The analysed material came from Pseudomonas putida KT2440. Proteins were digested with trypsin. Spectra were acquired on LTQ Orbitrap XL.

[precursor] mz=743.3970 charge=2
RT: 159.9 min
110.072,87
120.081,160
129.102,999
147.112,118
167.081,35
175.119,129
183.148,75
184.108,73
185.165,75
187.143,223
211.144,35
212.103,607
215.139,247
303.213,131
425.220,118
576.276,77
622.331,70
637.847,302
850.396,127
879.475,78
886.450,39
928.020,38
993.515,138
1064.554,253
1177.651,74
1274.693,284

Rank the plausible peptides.
PNPLANGQGVIFMK
ID confidence: firm
Other contenders: nothing close

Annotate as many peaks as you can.
* 120.08 = immonium F
* 129.10 = y1-H2O
* 147.11 = y1
* 183.15 = PL-CO internal
* 184.11 = a2
* 211.14 = PL internal
* 212.10 = b2
* 425.22 = y3
* 637.85 = y12++
* 879.48 = y8
* 993.52 = y9
* 1064.55 = y10
* 1274.69 = y12

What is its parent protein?
Uncharacterized protein (PP_5737, A0A140FWU0), residues 2 to 15.

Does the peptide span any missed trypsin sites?
No site was missed.